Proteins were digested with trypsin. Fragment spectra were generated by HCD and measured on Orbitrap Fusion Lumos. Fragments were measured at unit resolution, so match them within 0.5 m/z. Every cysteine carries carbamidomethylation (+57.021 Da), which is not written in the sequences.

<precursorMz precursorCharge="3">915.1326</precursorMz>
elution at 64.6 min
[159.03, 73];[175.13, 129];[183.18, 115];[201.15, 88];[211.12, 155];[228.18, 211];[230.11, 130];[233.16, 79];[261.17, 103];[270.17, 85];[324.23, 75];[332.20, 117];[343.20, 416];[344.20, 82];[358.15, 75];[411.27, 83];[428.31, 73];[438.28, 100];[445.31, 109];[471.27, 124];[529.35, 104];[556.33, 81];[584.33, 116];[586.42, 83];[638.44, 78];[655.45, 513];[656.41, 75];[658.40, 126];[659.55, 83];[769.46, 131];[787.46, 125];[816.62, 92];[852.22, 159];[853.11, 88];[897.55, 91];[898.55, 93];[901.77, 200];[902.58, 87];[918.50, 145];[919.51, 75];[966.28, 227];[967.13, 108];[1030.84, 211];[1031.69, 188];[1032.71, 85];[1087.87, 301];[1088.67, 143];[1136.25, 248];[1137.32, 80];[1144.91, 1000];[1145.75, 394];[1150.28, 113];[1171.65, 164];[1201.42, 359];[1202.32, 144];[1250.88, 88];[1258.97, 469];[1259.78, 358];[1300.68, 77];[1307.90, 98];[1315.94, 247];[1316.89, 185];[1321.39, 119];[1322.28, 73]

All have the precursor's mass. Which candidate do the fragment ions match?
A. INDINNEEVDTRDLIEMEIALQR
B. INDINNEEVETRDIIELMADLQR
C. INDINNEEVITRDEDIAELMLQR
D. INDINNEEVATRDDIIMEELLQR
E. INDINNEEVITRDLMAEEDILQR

D, sequence INDINNEEVATRDDIIMEELLQR. Matches among the b and y ions: 12 for A, 16 for B, 13 for C, 19 for D and 14 for E.

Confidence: near certain, 99%
Peak annotations:
175.13	y1
211.12	b2-NH3
228.18	b2
343.20	b3
428.31	a4
438.28	b4-H2O
529.35	y4
658.40	y5
769.46	y6-H2O
787.46	y6
816.62	y13^2
852.22	y14^2
901.77	y15^2
918.50	y7
919.51	y7+i
966.28	y16^2
1030.84	y17^2
1087.87	y18^2
1144.91	y19^2
1201.42	y20^2
1258.97	y21^2
1315.94	y22^2